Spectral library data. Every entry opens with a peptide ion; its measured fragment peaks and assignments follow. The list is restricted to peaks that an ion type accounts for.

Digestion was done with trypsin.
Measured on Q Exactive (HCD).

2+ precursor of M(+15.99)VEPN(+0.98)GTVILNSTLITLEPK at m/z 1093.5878
[376.154,100](b3) [247.111,95](b2) [244.166,63](y2) [219.116,57](a2) [1812.019,53](y17 isotope)
[312.155,42](b3-CH4SO) [1229.716,37](y11 isotope) [1228.716,34](y11) [1342.802,33](y12 isotope) [587.340,33](y5)
[1341.800,27](y12) [183.113,27](b2-CH4SO) [1811.022,27](y17) [355.198,25](y3-H2O) [1115.633,23](y10)
[1441.872,20](y13 isotope) [470.225,20](internal PN(+0.98)GTV) [583.309,19](internal PN(+0.98)GTVI) [371.156,17](internal PN(+0.98)GT) [1001.588,14](y9)
[1440.870,13](y13) [270.108,11](internal PN(+0.98)G) [700.426,11](y6) [486.292,9](y4) [226.155,8](y2-H2O)
[213.087,8](internal PN(+0.98)) [373.208,8](y3) [358.143,8](b3-H2O) [813.507,6](y7) [1598.934,6](y15)
[906.015,6](y17++) [914.555,6](y8) [215.139,6](internal TL) [746.304,6](b7) [845.372,5](b8)
[371.229,5](internal GTVI) [781.369,5](b8-CH4SO)
Confidence in the match: 90%

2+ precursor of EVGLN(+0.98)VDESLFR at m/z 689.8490
[201.123,100](a2) [980.468,60](y8) [766.372,44](y6) [1150.575,42](y10) [286.139,38](b3)
[143.118,30](internal GL-CO) [865.441,30](y7) [211.108,28](b2-H2O) [120.081,27](immonium F) [651.346,27](y5)
[175.119,25](y1) [229.118,22](b2) [522.303,16](y4) [171.113,15](internal GL) [102.055,14](a1)
[268.129,12](b3-H2O) [187.108,9](internal N(+0.98)V-CO) [322.187,9](y2) [496.239,6](b5-H2O) [435.271,6](y3)
[1093.550,6](y9) [381.212,5](b4-H2O) [245.077,5](internal DE) [385.208,4](internal VGLN(+0.98)) [305.160,4](y2-NH3)
[215.103,2](internal N(+0.98)V)
Confidence in the match: 99%

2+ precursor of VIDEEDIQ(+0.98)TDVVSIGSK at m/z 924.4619
[185.165,100](a2) [491.283,80](y5) [1034.537,61](y10) [245.077,57](internal DE) [291.166,55](y3)
[328.187,41](b3) [374.119,39](internal DEE) [489.147,39](internal DEED) [213.160,39](b2) [1636.763,34](y15 isotope)
[590.351,34](y6) [905.493,32](y9) [1262.648,31](y12) [701.299,26](b6) [404.250,24](y4)
[217.082,22](internal TD) [1147.621,22](y11) [1635.764,21](y15) [1392.693,20](y13 isotope) [229.118,19](internal ID)
[358.161,16](internal IDE) [689.419,16](y7) [487.203,16](internal IDEE) [457.230,15](b4) [804.447,14](y8)
[356.109,14](internal DEE-H2O) [1391.693,13](y13) [147.113,11](y1) [445.194,10](internal Q(+0.98)TDV) [234.145,9](y2)
[201.123,9](internal SI) [1016.527,9](y10-H2O) [129.102,8](y1-H2O) [429.234,8](a4) [586.272,8](b5)
[1521.741,7](y14 isotope) [316.149,7](internal TDV) [346.125,6](internal Q(+0.98)TD) [673.304,6](a6) [1520.741,6](y14)
[259.093,6](internal EE) [241.082,6](internal EE-H2O) [683.288,5](b6-H2O) [558.278,5](a5) [273.155,5](y3-H2O)
[439.219,5](b4-H2O) [814.383,5](b7) [340.150,4](internal IDE-H2O) [227.066,4](internal DE-H2O) [130.086,4](y1-NH3)
Confidence in the match: 99%